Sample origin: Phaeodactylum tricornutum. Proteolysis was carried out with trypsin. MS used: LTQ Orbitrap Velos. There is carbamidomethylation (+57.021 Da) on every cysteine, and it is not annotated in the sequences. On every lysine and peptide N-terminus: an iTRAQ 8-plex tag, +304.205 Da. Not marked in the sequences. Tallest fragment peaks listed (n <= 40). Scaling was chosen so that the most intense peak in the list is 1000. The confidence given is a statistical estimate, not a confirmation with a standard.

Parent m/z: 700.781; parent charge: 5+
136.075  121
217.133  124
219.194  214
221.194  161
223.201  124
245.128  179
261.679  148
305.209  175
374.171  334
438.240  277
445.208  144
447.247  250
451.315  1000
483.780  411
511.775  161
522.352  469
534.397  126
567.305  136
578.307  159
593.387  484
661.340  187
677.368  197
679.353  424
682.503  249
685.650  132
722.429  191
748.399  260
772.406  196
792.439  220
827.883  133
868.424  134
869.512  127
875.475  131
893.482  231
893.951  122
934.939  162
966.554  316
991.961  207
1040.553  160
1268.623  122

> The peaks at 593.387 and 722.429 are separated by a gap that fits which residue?
The step is 129.042; glutamate (E) has residue mass 129.043 and matches it.

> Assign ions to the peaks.
451.315 (y(1)); 593.387 (y(3)); 522.352 (y(2)); 679.353 (b(4)); 483.780 (y(6)(2+)); 374.171 (int PFE); 966.554 (y(6)); 893.482 (b(6)); 792.439 (b(5)); 722.429 (y(4)); 661.340 (b(4)-H2O); 245.128 (int PF); 305.209 (intact tag); 1040.553 (b(7)); 578.307 (b(3)); 261.679 (y(2)(2+)); 445.208 (int PFEA); 875.475 (b(6)-H2O); 217.133 (int PF-CO)

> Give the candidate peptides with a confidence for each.
GSETITFISNDKQEFDLPFEAAK, probability 0.99

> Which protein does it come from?
Uncharacterized protein (Skp1:2, B5Y5I2), residues 2 to 24.

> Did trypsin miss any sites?
1, namely after K12.

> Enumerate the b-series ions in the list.
b3, b4, b5, b6 and b7.

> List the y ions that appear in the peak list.
y1, y2, y3, y4 and y6.